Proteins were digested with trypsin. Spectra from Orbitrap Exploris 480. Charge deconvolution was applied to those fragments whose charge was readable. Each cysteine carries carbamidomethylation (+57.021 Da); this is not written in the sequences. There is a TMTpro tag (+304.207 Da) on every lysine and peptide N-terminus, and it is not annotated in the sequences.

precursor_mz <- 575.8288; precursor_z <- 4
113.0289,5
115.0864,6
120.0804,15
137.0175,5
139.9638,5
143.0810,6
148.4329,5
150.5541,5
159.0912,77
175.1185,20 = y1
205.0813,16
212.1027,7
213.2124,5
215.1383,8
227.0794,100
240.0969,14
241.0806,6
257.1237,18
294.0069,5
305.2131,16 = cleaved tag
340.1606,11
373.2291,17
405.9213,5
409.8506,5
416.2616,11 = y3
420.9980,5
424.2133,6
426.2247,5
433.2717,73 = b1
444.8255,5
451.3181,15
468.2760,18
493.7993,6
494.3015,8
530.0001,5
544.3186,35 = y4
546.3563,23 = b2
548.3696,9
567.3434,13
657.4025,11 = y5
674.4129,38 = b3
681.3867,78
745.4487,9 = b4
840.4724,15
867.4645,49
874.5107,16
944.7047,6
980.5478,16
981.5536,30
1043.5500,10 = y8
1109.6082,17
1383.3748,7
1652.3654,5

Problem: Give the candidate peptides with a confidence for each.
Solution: QIQAQISALEEQLQQIR (0.99)

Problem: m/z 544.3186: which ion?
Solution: The peak at m/z 544.3186 is the ion y4, which here means the last 4 residues (QQIR), charge 1+.